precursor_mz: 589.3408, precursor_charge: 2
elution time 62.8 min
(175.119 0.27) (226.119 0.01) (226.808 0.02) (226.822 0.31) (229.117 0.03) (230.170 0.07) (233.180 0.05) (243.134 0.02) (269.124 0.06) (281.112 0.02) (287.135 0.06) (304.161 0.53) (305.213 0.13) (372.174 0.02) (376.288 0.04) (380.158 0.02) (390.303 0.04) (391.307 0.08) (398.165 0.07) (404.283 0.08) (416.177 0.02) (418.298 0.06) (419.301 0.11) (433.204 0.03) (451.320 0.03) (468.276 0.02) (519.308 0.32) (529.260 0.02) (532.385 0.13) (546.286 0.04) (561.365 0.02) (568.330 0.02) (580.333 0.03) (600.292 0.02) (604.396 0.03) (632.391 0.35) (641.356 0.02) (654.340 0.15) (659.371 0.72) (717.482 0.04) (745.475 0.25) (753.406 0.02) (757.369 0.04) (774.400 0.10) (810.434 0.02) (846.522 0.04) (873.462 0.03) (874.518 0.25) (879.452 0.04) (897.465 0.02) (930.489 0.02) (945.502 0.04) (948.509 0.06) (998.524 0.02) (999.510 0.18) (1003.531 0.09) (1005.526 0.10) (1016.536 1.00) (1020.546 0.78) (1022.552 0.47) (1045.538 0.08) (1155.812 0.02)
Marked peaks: 175.119: y1 | 229.117: int(DL) | 243.134: int(LE) | 287.135: y2-NH3 | 304.161: y2 | 305.213: whole tag | 372.174: int(LEE) | 376.288: a1 | 404.283: b1 | 416.177: y3-NH3 | 433.204: y3 | 519.308: b2 | 529.260: y4-NH3 | 546.286: y4 | 580.333: prec-H2O++ | 604.396: a3 | 632.391: b3 | 641.356: y5-H2O | 659.371: y5 | 717.482: a4 | 745.475: b4 | 757.369: y6-NH3 | 774.400: y6 | 846.522: a5 | 874.518: b5
Candidates:
* (+304.21)-VDLLEER: 0.85
* (+304.21)-VDIIEER: 0.15
Calculated monoisotopic mass: 1176.6675 Da | Precursor mass error: -0.4 ppm | Explained intensity: 45% | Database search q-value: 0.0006

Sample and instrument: The sample was taken from Bdellovibrio bacteriovorus HD100. Recorded for this sample: strain: HD100 and K-12 MG1655; material: cell pellet; genotype: wild type; medium: Ca/HEPES buffer. Cleaved with trypsin. Acquisition instrument: Orbitrap Fusion Lumos.